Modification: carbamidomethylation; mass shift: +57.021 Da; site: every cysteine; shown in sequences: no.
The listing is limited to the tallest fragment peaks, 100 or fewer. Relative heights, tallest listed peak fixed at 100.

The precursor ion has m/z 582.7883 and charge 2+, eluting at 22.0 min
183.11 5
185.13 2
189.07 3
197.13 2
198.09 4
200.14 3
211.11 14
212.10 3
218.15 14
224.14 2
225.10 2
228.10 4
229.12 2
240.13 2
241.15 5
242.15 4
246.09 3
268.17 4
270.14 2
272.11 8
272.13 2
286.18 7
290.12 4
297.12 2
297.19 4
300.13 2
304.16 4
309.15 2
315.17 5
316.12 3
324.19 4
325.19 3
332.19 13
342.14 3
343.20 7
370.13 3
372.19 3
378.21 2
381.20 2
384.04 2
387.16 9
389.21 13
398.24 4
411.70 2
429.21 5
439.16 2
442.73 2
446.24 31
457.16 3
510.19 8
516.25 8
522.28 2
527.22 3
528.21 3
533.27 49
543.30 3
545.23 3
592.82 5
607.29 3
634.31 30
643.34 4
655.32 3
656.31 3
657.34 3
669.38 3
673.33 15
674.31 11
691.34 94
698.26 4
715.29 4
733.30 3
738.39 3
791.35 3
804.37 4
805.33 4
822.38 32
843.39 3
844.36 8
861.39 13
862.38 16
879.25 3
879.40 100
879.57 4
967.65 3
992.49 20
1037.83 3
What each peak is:
mz,ion
218.15,y_2+ +AK
332.19,y_3+ +N
389.21,y_4+ +G
446.24,y_5+ +G
533.27,y_6+ +S
634.31,y_7+ +T
691.34,y_8+ +G
822.38,y_9+ +M
879.40,y_10+ +G
992.49,y_11+ +L
286.18,b_3+ +TAL
343.20,b_4+ +G
200.14,y_2-H2O+
315.17,y_3-NH3+
372.19,y_4-NH3+
429.21,y_5-NH3+
516.25,y_6-NH3+
673.33,y_8-H2O+
674.31,y_8-NH3+
804.37,y_9-H2O+
861.39,y_10-H2O+
268.17,b_3-H2O+
325.19,b_4-H2O+
185.13,int(AL)
189.07,int(GM)
242.15,int(ALG)
246.09,int(GMG)
272.11,int(MGT-H2O)
290.12,int(MGT)
300.13,int(GGNA)
316.12,int(SGGN)
Proposed peptide: TALGMGTSGGNAK 99%
Modified residues: none
Formula: C46H81N15O18S
Matched intensity: 71%
Cleavages seen: 10 of 12
Protein: Mitochondrial phosphate transporter (LMXM_34_4430, E9B6X2)
Order not shown by the fragments: T1-A2, A12-K13

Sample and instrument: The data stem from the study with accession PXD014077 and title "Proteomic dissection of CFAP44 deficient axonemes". Biological source: Leishmania mexicana MHOM/GT/2001/U1103. Sample details: strain: MHOM/GT/2001/U1103 Cas9 T7; material: flagellar skeletons (axonemes) of promastigotes; genotype: parental (Cas9 T7); extract: detergent- and salt-insoluble flagellar skeleton fraction. Protein cleavage by trypsin. The spectra come from Q Exactive, and fragmentation was by HCD.